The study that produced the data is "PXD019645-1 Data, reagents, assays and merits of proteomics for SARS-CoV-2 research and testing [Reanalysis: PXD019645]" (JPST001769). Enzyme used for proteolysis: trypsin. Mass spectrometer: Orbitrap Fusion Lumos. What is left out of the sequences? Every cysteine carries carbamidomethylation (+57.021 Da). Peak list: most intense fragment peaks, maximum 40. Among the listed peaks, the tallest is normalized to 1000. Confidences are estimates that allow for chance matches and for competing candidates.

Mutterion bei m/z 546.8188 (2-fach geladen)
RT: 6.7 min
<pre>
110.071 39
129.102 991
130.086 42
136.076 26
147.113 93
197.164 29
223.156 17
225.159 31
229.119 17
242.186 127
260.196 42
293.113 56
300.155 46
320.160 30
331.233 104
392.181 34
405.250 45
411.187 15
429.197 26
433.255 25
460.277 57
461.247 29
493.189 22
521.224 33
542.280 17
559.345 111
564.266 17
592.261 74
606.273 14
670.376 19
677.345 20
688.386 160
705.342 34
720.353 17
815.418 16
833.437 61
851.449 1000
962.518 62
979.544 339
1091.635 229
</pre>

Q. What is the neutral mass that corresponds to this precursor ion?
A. Multiplying (m/z − 1.00728) by 2 gives a neutral mass of 1091.623 Da.

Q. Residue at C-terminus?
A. K, that is, lysine.

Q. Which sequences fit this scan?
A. LKYEVEALK (99%)

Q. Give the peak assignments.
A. 147.113 = y1 +K | 260.196 = y2 +L | 331.233 = y3 +A | 460.277 = y4 +E | 559.345 = y5 +V | 688.386 = y6 +E | 851.449 = y7 +Y | 979.544 = y8 +K | 242.186 = b2 +LK | 405.250 = b3 +Y | 833.437 = b7 | 129.102 = y1-18 | 130.086 = y1-17 | 670.376 = y6-18 | 962.518 = y8-17 | 225.159 = b2-17 | 229.119 = internal-EV | 293.113 = internal-YE | 300.155 = internal-VEA | 392.181 = internal-YEV | 429.197 = internal-EVEA | 521.224 = internal-YEVE | 136.076 = Y immonium

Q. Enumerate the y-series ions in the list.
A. y1, y2, y3, y4, y5, y6, y7 and y8.

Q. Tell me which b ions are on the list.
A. b2, b3 and b7.